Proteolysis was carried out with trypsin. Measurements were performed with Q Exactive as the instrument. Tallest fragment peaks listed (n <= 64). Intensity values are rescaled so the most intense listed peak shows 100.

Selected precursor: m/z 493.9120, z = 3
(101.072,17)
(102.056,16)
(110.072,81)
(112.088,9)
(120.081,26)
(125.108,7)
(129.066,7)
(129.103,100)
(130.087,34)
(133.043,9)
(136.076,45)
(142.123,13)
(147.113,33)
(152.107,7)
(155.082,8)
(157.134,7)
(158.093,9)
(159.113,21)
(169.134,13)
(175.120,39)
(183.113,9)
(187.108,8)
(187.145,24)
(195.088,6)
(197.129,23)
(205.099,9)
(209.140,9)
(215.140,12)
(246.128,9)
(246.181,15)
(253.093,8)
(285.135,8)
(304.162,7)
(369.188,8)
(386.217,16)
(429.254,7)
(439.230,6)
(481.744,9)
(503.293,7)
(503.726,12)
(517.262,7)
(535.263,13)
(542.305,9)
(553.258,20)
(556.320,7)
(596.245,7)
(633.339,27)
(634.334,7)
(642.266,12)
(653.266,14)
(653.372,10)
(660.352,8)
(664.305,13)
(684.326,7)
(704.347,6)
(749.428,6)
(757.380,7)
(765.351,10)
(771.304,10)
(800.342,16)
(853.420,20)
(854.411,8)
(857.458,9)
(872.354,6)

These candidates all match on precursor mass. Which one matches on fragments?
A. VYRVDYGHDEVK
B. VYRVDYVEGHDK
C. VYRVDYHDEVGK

Answer A: VYRVDYGHDEVK. Matched b and y ions per candidate: 6 for A, 3 for B and 4 for C.

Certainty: confident, 99%
Identified fragments:
102.056 immonium E
110.072 immonium H
112.088 immonium R-17
129.103 y1-18
130.087 y1-17
136.076 immonium Y
147.113 y1
246.181 y2
553.258 b9^2+
633.339 b5
684.326 y6
853.420 b7